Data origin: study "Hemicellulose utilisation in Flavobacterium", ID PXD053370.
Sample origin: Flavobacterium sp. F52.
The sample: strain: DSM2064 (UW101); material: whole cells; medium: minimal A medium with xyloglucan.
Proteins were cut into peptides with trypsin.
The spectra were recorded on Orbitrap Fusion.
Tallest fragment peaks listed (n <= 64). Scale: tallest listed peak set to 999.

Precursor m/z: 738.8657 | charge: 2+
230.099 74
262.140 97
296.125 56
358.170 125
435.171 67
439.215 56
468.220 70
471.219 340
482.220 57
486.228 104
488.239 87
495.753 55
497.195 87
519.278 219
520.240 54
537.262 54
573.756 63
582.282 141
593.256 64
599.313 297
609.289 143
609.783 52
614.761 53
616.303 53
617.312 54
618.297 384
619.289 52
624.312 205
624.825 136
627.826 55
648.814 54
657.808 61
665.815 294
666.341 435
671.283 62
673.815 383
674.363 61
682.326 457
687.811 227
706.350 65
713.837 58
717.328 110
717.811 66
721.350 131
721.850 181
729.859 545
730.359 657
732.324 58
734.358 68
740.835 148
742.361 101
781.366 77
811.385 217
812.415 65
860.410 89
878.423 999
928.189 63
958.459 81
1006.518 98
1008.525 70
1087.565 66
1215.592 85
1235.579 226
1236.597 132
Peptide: IQNDKPDFKEDK
Confidence: near certain, 99%
Also possible: none found
Monoisotopic mass: 1475.7256 Da
Order not fixed by the main ion series: N3-D4, K9-E10
Fragment matches: 878.42 y7 | 730.36 prec-17(2+) | 729.86 prec-18(2+) | 682.33 y11(2+) | 666.34 y5 | 618.30 y10(2+) | 673.82 y11-17(2+) | 471.22 b4 | 599.31 b5 | 665.82 b11(2+) | 1235.58 y10 | 519.28 y4 | 811.39 b7 | 609.29 y10-18(2+) | 582.28 b5-17 | 358.17 int NDK | 486.23 int QNDK | 1006.52 y8 | 262.14 y2 | 860.41 y7-18 | 1215.59 b10 | 958.46 b8 | 781.37 y6 | 520.24 int DFKE | 609.78 y10-17(2+)